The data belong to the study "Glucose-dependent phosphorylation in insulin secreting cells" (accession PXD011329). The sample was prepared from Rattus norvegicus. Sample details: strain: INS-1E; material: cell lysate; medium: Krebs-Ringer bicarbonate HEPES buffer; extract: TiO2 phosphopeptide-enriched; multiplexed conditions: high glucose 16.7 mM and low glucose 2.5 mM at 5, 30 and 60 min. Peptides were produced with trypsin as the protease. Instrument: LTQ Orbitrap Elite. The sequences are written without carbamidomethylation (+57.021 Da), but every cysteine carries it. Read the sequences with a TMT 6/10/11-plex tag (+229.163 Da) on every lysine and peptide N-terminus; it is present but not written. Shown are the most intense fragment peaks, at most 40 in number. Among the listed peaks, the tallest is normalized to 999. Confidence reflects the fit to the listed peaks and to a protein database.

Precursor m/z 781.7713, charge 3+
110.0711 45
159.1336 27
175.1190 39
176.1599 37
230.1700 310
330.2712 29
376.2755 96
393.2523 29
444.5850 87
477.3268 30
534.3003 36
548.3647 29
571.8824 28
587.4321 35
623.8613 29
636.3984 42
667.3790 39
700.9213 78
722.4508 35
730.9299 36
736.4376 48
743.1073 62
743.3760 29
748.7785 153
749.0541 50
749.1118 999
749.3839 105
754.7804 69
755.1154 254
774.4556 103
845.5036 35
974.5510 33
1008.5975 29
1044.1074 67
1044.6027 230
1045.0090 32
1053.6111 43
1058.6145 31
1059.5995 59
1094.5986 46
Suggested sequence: KES[Phospho]KEEAPEATK
Confidence: 99%
Modified residues: phosphorylation on S3 | Monoisotopic mass: 2342.2906 Da | Mass error: +0.6 ppm | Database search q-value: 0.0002 | Protein: Microtubule-associated protein 1B (Map1b, P15205) | Residues the ladder does not order: E2-S3, K4-E5, P8-E9
Peak identities:
whole tag 230.1700
y1 376.2755
b3-H3PO4 2+ 393.2523
y2 477.3268
y3 548.3647
b4-H3PO4 2+ 571.8824
b1 587.4321
b5-H3PO4 2+ 636.3984
b6-H3PO4 2+ 700.9213
y9 2+ 730.9299
b7-H3PO4 2+ 736.4376
precursor-H3PO4 3+ 749.1118
y5 774.4556
y6 845.5036
y7 974.5510